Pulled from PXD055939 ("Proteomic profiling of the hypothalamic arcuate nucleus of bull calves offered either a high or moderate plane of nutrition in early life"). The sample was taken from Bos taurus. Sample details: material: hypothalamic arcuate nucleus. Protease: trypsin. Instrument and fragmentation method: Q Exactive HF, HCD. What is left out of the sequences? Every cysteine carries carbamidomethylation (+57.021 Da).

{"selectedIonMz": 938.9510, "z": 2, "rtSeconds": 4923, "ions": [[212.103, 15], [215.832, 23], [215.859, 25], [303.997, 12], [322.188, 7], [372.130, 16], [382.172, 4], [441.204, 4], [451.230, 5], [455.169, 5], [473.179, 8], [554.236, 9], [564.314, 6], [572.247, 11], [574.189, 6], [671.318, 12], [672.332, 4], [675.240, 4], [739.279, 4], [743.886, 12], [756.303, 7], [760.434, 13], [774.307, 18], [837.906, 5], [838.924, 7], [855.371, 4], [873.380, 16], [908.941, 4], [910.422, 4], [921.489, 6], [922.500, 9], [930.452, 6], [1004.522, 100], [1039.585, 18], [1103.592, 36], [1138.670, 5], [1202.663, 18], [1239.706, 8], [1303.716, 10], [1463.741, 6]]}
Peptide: SDPNCTVVPM(+15.99)PVLEFR
Match confidence: 99%
Alternative assignments: none
Monoisotopic mass: 1875.8859 Da
Precursor error: +0.8 ppm
Share of listed intensity explained: 63%
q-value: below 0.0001
Organism: Bos taurus
Measured neutral mass: 1875.887 Da
Residues the ladder does not order: S1-N4, P9-M10, P11-V12, F15-R16
Peak labels: internal-PN at 212.103, y2 at 322.188, y3 at 451.230, internal-PNCT at 473.179, y4 at 564.314, internal-PNCTV at 572.247, b5 at 574.189, internal-PNCTVV at 671.318, b6 at 675.240, b7-H2O at 756.303, y6 at 760.434, b7 at 774.307, b8-H2O at 855.371, b8 at 873.380, y8 at 1004.522, y9 at 1103.592, y10 at 1202.663, y11-CH4SO at 1239.706, y11 at 1303.716, y12 at 1463.741